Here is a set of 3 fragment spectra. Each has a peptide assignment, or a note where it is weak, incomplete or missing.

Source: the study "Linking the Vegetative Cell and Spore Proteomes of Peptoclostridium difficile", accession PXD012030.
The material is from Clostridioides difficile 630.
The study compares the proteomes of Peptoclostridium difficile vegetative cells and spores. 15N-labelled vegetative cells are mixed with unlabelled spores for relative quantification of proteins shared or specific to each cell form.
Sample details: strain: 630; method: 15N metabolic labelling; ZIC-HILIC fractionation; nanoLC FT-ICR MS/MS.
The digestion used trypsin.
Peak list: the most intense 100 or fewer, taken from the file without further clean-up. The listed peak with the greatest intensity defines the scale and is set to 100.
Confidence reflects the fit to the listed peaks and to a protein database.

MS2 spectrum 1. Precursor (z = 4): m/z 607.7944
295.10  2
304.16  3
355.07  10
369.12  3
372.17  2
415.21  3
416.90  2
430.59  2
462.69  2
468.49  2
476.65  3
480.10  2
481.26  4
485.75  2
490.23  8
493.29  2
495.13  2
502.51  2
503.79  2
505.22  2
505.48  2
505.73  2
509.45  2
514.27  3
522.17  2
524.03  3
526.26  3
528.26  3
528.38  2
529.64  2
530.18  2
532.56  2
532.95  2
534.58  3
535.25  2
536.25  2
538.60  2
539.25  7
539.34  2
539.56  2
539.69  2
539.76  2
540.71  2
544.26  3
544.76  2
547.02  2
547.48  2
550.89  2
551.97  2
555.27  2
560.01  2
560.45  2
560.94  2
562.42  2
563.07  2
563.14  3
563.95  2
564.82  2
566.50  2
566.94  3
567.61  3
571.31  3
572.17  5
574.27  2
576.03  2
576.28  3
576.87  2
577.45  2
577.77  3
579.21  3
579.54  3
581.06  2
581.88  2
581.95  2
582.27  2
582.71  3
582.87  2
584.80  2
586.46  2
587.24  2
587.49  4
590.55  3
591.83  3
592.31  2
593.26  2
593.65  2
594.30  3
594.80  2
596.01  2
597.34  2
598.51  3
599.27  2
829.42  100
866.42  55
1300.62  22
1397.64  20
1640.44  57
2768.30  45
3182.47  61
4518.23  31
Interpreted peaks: 304.16 y2+, 372.17 b3+, 415.21 y7++, 490.23 y4+, 526.26 int(PNKGE), 535.25 y9-H2O++, 544.26 y9++, 544.76 y9++ isotope, 555.27 b9-H2O++, 829.42 y7+, 866.42 b7+, 1300.62 y12+, 1397.64 y13-NH3+
Possible peptides: {"YAHVTFFFNGGVEEPNKGEER selected as M+1": 0.80, "YAHVTFFFN[Deamidated]GGVEEPNKGEER": 0.10}

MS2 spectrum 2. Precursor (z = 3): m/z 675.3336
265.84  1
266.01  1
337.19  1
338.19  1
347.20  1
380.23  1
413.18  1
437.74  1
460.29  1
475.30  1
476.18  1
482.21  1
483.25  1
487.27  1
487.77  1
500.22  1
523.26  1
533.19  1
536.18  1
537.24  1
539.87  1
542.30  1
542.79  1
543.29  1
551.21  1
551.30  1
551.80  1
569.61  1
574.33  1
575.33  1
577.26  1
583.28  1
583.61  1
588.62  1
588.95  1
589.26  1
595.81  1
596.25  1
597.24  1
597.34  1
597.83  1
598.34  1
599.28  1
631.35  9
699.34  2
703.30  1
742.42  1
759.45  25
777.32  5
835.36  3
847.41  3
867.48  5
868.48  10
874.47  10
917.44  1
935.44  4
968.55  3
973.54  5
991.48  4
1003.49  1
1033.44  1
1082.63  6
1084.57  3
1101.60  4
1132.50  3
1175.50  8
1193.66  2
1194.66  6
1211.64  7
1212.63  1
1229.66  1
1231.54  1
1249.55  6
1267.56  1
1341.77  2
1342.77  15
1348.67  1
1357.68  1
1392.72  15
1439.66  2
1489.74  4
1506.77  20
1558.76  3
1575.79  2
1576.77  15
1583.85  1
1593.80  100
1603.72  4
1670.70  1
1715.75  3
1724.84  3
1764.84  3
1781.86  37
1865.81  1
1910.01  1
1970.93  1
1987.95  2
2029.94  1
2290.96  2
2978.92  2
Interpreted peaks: 347.20 y3+, 380.23 y7++, 413.18 b4-H2O+, 437.74 y8++, 460.29 y4+, 487.27 y9++, 487.77 y9++ isotope, 500.22 b5-H2O+, 542.30 y10-H2O++, 542.79 y10-NH3++, 551.30 y10++, 551.80 y10++ isotope, 574.33 y5+, 575.33 y5+ isotope, 631.35 y6+, 742.42 y7-NH3+, 759.45 y7+, 777.32 b7-H2O+, 874.47 y8+, 973.54 y9+, 1033.44 b9-H2O+, 1084.57 y10-NH3+, 1101.60 y10+, 1132.50 b10-H2O+, 1211.64 y11-H2O+, 1212.63 y11-NH3+, 1229.66 y11+, 1392.72 y12+, 1489.74 y13-NH3+, 1506.77 y13+, 1575.79 y14-H2O+, 1576.77 y14-NH3+, 1593.80 y14+, 1724.84 y15+, 1764.84 y16-NH3+, 1781.86 y16+
Possible peptides: {"ELGMSNYQQVDKGNLTAR": 0.99}

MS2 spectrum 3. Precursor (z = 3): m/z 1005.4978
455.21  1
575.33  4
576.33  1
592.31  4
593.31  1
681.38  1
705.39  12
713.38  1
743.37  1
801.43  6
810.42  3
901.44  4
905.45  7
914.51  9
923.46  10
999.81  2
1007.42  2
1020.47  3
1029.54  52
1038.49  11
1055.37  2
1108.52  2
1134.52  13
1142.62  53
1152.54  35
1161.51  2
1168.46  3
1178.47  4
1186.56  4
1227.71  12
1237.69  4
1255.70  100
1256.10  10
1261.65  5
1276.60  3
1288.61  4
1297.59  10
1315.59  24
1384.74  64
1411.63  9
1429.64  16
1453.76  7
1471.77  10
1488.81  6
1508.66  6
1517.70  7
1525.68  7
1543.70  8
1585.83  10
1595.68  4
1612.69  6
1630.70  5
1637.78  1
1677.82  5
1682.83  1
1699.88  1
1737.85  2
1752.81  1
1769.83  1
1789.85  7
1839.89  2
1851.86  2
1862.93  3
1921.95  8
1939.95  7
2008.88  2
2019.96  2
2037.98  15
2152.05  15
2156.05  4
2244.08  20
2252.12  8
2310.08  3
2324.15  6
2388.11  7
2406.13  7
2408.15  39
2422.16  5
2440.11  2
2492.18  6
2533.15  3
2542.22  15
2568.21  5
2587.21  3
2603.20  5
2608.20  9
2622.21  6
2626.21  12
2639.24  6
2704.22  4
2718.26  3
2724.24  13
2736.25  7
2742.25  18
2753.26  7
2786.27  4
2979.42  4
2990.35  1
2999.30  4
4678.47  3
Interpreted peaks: 455.21 int(PELD), 575.33 b5+, 576.33 b5+ isotope, 592.31 y5+, 593.31 y5+ isotope, 681.38 int(PELDLI), 705.39 y6+, 801.43 b7+, 914.51 b8+, 923.46 y7+, 999.81 parent-NH3+++, 1020.47 y8-H2O+, 1029.54 b9+, 1038.49 y8+, 1134.52 y9-H2O+, 1142.62 b10+, 1152.54 y9+, 1227.71 a11+, 1237.69 b11-H2O+, 1255.70 b11+, 1297.59 y10-H2O+, 1315.59 y10+, 1384.74 b12+, 1411.63 y11-H2O+, 1429.64 y11+, 1453.76 b13-H2O+, 1471.77 b13+, 1525.68 y12-H2O+, 1585.83 b14+, 1612.69 y13-H2O+, 1630.70 y13+, 1682.83 b15-NH3+, 1699.88 b15+, 1862.93 b16+, 2310.08 b19+, 2406.13 b20-NH3+, 2440.11 y20+, 2568.21 b21-H2O+, 2587.21 y21+, 2639.24 b22-H2O+, 2753.26 b23-H2O+
Possible peptides: {"RGTLFPELDLIESNNYNDW[Dioxidation]LYANPK": 0.90}